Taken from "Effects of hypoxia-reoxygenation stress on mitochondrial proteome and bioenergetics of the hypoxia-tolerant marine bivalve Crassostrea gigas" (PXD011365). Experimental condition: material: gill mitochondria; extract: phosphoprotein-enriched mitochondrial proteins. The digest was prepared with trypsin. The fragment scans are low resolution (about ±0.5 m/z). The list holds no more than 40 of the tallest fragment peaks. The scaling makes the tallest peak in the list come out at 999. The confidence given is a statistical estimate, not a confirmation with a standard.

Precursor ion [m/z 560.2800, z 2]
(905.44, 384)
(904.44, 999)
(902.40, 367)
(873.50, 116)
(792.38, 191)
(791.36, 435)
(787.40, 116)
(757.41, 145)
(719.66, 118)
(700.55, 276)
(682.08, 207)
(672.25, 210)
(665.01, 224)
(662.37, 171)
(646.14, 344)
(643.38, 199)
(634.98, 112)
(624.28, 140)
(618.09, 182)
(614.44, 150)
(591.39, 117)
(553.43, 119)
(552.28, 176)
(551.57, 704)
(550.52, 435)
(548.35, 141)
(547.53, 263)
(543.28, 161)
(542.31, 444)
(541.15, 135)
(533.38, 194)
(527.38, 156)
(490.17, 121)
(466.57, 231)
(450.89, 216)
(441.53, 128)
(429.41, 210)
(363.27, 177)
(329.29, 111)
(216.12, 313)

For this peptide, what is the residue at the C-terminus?
The residue is lysine (K).

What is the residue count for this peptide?
10 amino acid residues.

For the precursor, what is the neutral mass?
1118.545 Da; that is (m/z − 1.00728) times 2.

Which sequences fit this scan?
SQLEDALSEK
Match probability: 0.99
Next best: none

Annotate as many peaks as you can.
216.12 (b2), 329.29 (b3), 363.27 (y3), 551.57 (precursor-18^2), 662.37 (y6), 757.41 (b7), 791.36 (y7), 792.38 (y7 M+1), 904.44 (y8), 905.44 (y8 M+1)